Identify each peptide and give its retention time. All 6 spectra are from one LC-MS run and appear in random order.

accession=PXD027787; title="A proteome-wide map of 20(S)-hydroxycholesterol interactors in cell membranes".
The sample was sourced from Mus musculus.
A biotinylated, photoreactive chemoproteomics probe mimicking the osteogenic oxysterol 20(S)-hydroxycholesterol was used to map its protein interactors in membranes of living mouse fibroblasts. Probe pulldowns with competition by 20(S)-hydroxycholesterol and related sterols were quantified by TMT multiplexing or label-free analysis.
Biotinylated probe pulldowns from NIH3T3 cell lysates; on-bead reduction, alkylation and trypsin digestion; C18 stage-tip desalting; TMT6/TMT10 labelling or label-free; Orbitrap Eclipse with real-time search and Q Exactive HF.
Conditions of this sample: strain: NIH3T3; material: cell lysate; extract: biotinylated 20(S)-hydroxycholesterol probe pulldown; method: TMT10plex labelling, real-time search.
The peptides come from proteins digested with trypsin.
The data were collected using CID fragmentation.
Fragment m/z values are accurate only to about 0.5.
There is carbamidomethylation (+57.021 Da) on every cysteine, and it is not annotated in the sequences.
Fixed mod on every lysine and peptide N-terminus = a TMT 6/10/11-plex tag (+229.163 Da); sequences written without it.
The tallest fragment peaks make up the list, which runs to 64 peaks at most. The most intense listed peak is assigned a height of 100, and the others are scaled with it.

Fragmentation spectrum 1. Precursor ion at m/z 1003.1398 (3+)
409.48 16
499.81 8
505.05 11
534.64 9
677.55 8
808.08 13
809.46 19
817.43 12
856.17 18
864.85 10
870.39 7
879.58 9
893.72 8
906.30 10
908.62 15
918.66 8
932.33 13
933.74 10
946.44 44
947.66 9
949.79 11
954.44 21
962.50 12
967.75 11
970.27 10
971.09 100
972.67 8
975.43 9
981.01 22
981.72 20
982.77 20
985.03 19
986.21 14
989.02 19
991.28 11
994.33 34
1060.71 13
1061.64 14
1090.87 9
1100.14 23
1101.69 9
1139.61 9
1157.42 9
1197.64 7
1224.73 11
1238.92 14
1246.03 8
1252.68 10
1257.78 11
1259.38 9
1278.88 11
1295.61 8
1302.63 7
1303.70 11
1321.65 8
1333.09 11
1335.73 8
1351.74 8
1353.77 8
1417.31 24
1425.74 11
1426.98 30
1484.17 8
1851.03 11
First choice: GDEYDVCAICLEEYEDGDKLR (0.99)
Assigned peaks: 1417.31 is b_20++; 1100.14 is y_16++; 809.46 is b_5; 409.48 is y_5++; 908.62 is b_6; 1061.64 is y_7; 817.43 is y_5; 1303.70 is y_19++; 1224.73 is y_8; 1252.68 is b_9; 1157.42 is y_17++; 1139.61 is b_8; 1353.77 is y_9; 1335.73 is y_9-H2O; 1351.74 is b_19-H2O++; 677.55 is y_9++; 870.39 is y_12-NH3++
Elution time: 138.6 minutes

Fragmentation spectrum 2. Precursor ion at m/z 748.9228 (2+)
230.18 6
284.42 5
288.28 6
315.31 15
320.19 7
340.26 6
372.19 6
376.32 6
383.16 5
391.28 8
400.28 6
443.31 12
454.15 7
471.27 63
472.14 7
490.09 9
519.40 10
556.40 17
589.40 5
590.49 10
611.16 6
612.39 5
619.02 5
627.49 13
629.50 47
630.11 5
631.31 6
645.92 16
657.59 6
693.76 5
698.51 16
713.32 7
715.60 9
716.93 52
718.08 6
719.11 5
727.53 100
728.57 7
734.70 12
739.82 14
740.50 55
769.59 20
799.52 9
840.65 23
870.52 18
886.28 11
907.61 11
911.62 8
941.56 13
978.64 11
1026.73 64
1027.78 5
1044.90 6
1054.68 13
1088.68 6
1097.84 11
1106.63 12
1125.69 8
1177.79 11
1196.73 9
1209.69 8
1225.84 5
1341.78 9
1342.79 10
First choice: AAALAAAAADAPQR (0.99)
Assigned peaks: 1026.73 is b_10; 471.27 is y_4; 840.65 is b_8; 769.59 is b_7; 870.52 is y_9; 556.40 is b_4; 698.51 is b_6; 739.82 is parent-H2O++; 627.49 is b_5; 941.56 is y_10; 1054.68 is y_11; 443.31 is b_3; 1097.84 is b_11; 1196.73 is y_13; 799.52 is y_8; 391.28 is y_8-H2O++; 1125.69 is y_12; 911.62 is b_9; 472.14 is y_4 13C; 400.28 is y_3; 657.59 is y_6; 372.19 is b_2; 1027.78 is b_10 13C
Elution time: 102.8 minutes

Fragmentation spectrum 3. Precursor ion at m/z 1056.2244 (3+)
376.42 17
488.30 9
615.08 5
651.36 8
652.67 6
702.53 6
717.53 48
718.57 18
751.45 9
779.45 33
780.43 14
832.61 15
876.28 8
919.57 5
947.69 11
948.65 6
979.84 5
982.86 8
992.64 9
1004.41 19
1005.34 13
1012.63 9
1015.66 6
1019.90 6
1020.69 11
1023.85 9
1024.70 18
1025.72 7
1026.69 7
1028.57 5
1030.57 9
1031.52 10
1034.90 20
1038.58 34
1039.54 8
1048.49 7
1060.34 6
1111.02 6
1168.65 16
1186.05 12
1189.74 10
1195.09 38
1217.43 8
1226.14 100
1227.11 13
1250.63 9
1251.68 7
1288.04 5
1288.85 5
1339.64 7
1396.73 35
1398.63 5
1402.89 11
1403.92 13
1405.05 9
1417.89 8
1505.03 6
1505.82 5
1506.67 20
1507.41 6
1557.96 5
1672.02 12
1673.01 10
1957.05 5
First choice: EEYQPATPGLGMFVEVKDPEDK (0.99)
Assigned peaks: 717.53 is y_4; 1195.09 is y_18++; 779.45 is b_4; 718.57 is y_4 13C; 376.42 is y_1; 832.61 is y_5; 780.43 is b_4 13C; 1020.69 is a_7; 947.69 is b_6; 1031.52 is b_7-NH3; 1189.74 is y_6; 1030.57 is b_7-H2O; 488.30 is b_2; 751.45 is a_4; 1417.89 is y_8; 651.36 is b_3; 1048.49 is b_7; 1060.34 is y_15++; 948.65 is b_6 13C; 1111.02 is y_16++; 919.57 is a_6
Elution time: 157.5 minutes

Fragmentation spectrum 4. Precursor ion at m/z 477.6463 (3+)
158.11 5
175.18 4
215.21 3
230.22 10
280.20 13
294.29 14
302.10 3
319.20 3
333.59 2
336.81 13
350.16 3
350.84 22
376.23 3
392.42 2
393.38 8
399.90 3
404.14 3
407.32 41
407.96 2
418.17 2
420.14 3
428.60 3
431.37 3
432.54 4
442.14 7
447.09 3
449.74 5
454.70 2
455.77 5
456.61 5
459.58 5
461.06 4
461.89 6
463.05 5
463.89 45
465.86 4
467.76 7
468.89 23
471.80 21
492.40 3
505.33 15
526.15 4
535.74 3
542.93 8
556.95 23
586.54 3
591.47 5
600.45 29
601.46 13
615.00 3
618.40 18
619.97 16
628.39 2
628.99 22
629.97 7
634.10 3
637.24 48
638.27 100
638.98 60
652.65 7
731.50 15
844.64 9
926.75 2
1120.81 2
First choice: KILLWSGR (0.99)
Assigned peaks: 463.89 is b_4++; 407.32 is b_3++; 600.45 is b_6++; 556.95 is b_5++; 350.84 is b_2++; 628.99 is b_7++; 471.80 is parent-H2O+++; 618.40 is y_5; 619.97 is b_7-H2O++; 505.33 is y_4; 731.50 is y_6; 294.29 is b_1++; 844.64 is y_7; 175.18 is y_1; 319.20 is y_3; 215.21 is y_2-NH3; 926.75 is b_4
Elution time: 130.3 minutes

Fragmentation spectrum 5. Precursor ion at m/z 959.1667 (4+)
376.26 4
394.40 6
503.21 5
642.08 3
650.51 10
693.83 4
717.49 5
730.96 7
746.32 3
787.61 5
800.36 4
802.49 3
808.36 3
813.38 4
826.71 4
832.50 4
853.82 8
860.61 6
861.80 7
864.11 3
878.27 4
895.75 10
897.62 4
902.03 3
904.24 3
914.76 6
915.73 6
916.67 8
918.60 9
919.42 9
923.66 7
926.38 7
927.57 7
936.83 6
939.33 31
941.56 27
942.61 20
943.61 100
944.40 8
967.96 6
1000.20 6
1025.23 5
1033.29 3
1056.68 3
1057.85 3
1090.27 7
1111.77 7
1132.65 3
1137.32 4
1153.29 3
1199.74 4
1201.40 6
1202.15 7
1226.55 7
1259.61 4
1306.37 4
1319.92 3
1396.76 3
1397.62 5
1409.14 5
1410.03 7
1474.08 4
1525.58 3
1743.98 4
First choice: CIPM(ox)SWTCDKEDDCENGEDETHCNK (0.98)
Assigned peaks: 650.51 is y_3; 918.60 is y_13++; 394.40 is y_4++; 503.21 is b_2; 1409.14 is b_19++; 787.61 is y_4; 376.26 is y_1; 1132.65 is y_7; 1396.76 is b_9
Elution time: 103.0 minutes

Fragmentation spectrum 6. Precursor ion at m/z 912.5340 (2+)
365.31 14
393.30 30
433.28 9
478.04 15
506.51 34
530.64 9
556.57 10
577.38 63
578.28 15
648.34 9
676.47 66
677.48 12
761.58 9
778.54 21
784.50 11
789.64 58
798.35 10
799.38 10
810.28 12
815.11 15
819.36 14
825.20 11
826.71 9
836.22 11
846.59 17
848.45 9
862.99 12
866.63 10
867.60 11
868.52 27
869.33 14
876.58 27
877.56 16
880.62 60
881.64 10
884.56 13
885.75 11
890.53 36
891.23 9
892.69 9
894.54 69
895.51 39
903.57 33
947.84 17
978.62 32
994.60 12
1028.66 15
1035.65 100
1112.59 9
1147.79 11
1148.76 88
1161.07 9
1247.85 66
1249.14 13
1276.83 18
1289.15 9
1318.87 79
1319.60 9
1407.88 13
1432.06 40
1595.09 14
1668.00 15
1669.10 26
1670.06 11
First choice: YLAVLGTVTFLAGNR (0.99)
Assigned peaks: 1035.65 is y_10; 1148.76 is y_11; 1318.87 is y_13; 676.47 is b_4; 1247.85 is y_12; 577.38 is b_3; 789.64 is b_5; 1432.06 is y_14; 506.51 is b_2; 903.57 is parent-H2O++; 978.62 is y_9; 393.30 is b_1; 778.54 is y_7; 1276.83 is b_10-H2O; 846.59 is b_6; 877.56 is y_8; 1028.66 is b_8-H2O; 578.28 is b_3 13C; 365.31 is a_1; 1407.88 is b_11; 677.48 is y_6; 1147.79 is b_9; 761.58 is a_5
Elution time: 196.3 minutes